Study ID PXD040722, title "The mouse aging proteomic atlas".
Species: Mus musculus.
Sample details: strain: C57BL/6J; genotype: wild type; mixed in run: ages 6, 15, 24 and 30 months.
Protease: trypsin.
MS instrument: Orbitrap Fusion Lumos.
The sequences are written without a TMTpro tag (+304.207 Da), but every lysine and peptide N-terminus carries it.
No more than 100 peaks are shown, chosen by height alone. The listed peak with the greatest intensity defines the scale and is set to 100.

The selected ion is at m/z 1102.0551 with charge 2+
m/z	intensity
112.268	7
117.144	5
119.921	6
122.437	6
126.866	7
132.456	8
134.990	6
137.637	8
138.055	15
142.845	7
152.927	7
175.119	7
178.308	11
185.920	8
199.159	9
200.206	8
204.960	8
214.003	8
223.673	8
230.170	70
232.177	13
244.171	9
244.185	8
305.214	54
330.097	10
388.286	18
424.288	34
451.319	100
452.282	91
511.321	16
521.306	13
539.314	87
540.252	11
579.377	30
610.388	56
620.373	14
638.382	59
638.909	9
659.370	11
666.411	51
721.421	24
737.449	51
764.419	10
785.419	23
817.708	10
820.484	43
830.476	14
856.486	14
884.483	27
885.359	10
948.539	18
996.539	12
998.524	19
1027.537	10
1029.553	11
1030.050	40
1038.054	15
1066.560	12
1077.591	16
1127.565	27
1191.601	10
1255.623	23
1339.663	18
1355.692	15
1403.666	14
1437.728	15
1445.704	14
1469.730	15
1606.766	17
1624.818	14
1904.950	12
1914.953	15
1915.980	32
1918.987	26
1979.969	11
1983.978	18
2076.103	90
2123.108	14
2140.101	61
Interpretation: FSVM(+15.99)YNEQM(+15.99)ASQK
Match probability: 99%
Formula: C83[13C]14H153N19[15N]4O30S2
Calculated monoisotopic mass: 2202.0946 Da
Precursor error: +0.5 ppm
Explained intensity: 50%
Backbone bonds with an ion: 10 of 12
From protein: UbiE1 (Tmt1a, Q1XG79)
Organism: Mus musculus
Order not fixed by the main ion series: N6-Q8
Assignments:
* 451.319 = y1
* 452.282 = b1
* 539.314 = b2
* 638.382 = b3
* 610.388 = a3
* 305.214 = cleaved tag
* 737.449 = y4
* 666.411 = y3
* 820.484 = y5-CH4SO
* 424.288 = a1
* 579.377 = y2
* 1127.565 = b7-CH4SO
* 884.483 = y5
* 721.421 = b4-CH4SO
* 1255.623 = y8
* 785.419 = b4
* 998.524 = b6-CH4SO
* 948.539 = y6-CH4SO
* 511.321 = a2
* 1077.591 = y7-CH4SO
* 620.373 = b3-H2O
* 521.306 = b2-H2O